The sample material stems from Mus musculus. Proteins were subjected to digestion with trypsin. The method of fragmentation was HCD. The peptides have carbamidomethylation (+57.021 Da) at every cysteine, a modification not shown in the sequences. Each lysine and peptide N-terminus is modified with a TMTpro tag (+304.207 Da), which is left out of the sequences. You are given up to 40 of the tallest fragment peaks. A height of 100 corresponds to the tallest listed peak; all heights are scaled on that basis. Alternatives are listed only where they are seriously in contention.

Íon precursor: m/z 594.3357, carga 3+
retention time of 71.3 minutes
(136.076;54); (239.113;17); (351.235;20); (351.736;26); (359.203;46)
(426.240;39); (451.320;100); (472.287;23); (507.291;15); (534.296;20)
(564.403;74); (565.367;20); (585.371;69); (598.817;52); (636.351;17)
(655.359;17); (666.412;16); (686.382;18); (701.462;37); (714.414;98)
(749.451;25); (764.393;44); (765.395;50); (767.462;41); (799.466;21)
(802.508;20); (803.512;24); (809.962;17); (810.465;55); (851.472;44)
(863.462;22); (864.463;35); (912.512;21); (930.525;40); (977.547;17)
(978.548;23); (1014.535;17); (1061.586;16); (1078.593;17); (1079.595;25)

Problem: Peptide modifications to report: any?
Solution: Nope.

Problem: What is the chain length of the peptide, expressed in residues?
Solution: 12 amino acid residues.

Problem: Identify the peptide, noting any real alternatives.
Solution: FLTTYHELIPSR (prob. 0.99)

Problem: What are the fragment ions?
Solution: Imm-Y at 136.08 | y_3 at 359.20 | y_7^2 at 426.24 | y_4 at 472.29 | b_6^2 at 534.30 | b_2 at 565.37 | y_5 at 585.37 | b_7^2 at 598.82 | b_8^2 at 655.36 | b_3 at 666.41 | y_6 at 714.41 | b_4-H2O at 749.45 | b_4 at 767.46 | y_7 at 851.47 | b_5-H2O at 912.51 | b_5 at 930.53 | y_8 at 1014.54